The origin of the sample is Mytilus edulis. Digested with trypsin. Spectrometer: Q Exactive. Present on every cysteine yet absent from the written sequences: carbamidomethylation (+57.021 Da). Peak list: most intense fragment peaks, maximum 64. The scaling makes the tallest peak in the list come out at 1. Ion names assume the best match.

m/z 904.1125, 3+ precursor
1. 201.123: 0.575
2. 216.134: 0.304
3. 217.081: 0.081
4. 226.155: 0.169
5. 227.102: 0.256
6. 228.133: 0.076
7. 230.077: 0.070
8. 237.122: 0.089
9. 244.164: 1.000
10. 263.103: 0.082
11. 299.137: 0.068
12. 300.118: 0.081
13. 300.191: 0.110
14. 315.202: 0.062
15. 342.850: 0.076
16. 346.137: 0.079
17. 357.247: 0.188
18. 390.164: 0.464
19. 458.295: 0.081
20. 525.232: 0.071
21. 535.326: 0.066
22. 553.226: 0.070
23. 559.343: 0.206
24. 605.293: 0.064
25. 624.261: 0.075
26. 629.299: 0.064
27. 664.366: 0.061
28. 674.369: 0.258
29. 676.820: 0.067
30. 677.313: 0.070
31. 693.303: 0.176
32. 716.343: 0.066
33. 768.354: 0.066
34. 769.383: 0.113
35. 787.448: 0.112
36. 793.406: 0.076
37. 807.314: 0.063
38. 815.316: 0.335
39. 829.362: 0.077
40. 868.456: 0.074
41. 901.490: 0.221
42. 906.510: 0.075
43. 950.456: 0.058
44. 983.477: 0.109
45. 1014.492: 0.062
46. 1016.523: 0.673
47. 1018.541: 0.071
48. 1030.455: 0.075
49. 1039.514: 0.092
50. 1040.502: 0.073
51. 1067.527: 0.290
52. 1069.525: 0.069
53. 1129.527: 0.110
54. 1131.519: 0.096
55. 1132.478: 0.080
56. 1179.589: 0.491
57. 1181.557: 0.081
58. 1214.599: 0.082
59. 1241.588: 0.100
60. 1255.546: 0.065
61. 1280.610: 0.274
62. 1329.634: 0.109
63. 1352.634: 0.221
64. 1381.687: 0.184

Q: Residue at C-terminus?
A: Residue: lysine (K).

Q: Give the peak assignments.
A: 244.164 -> y2, 357.247 -> y3, 458.295 -> y4, 559.343 -> y5, 674.369 -> y6, 787.448 -> y7, 901.490 -> y8, 1016.523 -> y9, 1179.589 -> y10, 1381.687 -> y12, 201.123 -> b2, 300.191 -> b3, 1067.527 -> b9, 1214.599 -> b10, 1329.634 -> b11, 226.155 -> y2-18, 216.134 -> int. SK, 217.081 -> int. DT, 227.102 -> int. PE, 228.133 -> int. NL, 230.077 -> int. DN, 263.103 -> int. FD, 315.202 -> int. VSK, 390.164 -> int. PEY, 553.226 -> int. PEYY, 815.316 -> int. PEYYFD

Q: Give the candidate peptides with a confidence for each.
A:
  SLVSKPEYYFDTTYDNLDTTLPK (0.99)